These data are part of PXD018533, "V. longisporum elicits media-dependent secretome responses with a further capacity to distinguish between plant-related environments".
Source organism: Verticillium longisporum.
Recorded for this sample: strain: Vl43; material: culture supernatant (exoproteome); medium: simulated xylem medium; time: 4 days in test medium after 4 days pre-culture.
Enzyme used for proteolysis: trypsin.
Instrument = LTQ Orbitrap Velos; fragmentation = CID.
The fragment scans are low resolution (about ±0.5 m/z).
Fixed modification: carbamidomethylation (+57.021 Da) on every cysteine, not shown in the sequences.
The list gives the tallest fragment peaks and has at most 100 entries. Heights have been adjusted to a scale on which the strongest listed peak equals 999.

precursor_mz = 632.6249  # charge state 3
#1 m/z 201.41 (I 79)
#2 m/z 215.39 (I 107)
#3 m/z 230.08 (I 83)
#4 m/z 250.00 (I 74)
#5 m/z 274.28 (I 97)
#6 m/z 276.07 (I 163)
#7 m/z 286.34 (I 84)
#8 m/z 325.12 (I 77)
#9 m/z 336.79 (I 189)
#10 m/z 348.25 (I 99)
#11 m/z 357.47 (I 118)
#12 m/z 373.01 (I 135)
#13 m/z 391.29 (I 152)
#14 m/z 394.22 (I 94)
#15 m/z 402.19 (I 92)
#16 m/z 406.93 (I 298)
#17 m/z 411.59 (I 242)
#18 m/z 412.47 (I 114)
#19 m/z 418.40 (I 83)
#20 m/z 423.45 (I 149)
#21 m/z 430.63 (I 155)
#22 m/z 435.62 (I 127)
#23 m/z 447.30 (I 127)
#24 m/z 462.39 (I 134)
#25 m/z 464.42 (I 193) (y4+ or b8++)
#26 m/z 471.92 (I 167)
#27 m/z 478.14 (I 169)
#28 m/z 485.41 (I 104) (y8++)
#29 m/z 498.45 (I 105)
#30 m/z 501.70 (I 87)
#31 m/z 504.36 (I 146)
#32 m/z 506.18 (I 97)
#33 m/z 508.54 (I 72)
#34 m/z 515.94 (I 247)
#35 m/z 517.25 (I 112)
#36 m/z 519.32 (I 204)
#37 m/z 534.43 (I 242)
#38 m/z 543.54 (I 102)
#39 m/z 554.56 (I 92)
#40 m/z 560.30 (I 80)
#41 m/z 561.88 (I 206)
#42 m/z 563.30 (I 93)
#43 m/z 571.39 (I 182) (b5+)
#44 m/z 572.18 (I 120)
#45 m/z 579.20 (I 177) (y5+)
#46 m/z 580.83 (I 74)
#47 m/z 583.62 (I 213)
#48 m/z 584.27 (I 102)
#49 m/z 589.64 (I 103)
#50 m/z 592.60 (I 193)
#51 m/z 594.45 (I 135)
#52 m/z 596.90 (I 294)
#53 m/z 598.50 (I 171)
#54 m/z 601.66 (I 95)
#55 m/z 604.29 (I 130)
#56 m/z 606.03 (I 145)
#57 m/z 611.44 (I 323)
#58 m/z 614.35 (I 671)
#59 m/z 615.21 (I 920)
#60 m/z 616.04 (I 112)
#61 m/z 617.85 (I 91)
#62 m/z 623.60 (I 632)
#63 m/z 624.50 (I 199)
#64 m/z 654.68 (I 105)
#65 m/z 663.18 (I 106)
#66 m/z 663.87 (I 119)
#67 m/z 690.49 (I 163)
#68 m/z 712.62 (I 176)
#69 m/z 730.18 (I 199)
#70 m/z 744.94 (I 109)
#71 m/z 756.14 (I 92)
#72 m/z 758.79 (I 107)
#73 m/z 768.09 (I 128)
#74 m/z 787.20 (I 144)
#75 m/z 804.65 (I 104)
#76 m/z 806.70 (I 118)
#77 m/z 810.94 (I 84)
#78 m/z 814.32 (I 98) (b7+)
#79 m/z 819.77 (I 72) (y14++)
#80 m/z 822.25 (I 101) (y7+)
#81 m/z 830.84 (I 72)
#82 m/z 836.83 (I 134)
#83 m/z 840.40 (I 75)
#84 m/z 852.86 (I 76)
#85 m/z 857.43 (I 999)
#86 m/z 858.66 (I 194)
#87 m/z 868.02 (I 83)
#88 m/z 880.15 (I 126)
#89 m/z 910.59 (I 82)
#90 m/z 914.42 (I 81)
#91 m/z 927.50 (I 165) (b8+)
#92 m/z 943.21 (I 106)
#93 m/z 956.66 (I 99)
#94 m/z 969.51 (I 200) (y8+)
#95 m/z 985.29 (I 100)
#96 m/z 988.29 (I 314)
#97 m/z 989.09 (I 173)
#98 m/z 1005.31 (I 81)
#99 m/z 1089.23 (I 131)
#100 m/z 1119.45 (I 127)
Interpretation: AWDVVNELFNEDGTMR
Probability: 65%
Next best: AWDVVNEIFNEDGTMR (30%)
These differ only by I and L, which have the same mass.
Precursor neutral mass: 1894.853 Da